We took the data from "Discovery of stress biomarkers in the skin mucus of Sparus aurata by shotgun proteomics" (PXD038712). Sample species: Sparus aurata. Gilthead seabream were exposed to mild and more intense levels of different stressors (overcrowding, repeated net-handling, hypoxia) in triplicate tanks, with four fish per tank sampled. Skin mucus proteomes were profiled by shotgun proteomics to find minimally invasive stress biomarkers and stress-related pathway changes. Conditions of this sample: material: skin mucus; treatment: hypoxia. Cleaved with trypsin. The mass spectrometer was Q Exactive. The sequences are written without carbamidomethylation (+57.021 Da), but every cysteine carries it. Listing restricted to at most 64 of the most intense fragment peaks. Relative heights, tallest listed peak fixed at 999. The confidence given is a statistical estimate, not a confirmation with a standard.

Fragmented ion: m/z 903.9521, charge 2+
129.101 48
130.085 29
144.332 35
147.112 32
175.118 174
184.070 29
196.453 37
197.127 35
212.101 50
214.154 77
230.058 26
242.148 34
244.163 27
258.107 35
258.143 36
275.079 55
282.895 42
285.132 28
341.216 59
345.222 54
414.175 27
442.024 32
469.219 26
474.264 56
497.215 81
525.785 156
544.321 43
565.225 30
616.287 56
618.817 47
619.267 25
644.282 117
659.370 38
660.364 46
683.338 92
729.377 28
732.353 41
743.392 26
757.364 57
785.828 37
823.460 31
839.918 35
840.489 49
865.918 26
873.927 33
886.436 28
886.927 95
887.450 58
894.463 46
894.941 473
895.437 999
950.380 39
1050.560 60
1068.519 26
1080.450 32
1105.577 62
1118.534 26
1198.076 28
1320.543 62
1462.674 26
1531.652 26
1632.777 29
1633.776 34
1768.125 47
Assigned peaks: y1 = 175.118, y3 = 345.222, y4 = 474.264, y7 = 894.463, y8 = 1050.560, y8²⁺ = 525.785, y10²⁺ = 618.817, y11²⁺ = 683.338, y14²⁺ = 839.918, b2 = 242.148, b12 = 1462.674, b14 = 1632.777, a2 = 214.154, prec-H2O²⁺ = 894.941, prec-NH3²⁺ = 895.437, b14 13C = 1633.776
Likeliest peptide: QIAEEADRKYEEVAR
Posterior probability: 99%
Modifications: none
Molecular formula: C76H123N23O28
Calculated monoisotopic mass: 1805.8908 Da
Cleavages seen: 9 of 14
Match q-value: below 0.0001
Protein: Tropomyosin alpha-3 chain-like (LOC115581997, A0A671UX99)
Measured neutral mass: 1805.890 Da